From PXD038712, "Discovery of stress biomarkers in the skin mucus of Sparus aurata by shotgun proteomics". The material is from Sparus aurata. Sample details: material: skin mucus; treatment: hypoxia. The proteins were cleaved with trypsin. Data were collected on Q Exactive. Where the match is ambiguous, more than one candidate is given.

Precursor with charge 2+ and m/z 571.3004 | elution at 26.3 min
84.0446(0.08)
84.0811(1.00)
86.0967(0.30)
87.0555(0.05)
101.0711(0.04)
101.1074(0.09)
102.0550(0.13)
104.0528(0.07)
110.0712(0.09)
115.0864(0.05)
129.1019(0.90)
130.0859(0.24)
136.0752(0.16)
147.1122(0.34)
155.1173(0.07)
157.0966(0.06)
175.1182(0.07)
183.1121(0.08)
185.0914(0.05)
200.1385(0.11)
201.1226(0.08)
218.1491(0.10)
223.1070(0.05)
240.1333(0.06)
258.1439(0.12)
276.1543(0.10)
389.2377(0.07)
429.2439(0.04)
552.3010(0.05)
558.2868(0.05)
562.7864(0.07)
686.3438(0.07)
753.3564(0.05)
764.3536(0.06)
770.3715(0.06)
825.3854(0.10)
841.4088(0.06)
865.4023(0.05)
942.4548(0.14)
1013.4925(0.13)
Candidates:
  KATASMYLEK	0.99
Calculated mass: 1140.5849 Da | Precursor error: +1.2 ppm | Share of listed intensity explained: 79% | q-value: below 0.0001 | From protein: Envoplakin-like (LOC115575925, A0A671U1Y1) | Neutral mass: 1140.586 Da | Residues whose order the peaks leave open: S5-M6
Annotation: 84.0446 imm E-H2O | 84.0811 imm K-NH3 | 86.0967 imm L/I | 101.1074 a(1) | 102.0550 imm E | 104.0528 imm M | 129.1019 y(1)-H2O | 130.0859 y(1)-NH3 | 136.0752 imm Y | 147.1122 y(1) | 183.1121 b(2)-NH3 | 200.1385 b(2) | 258.1439 y(2)-H2O | 276.1543 y(2) | 389.2377 y(3) | 552.3010 y(4) | 562.7864 precursor-NH3²⁺ | 753.3564 b(7) | 770.3715 y(6) | 841.4088 y(7) | 942.4548 y(8) | 1013.4925 y(9)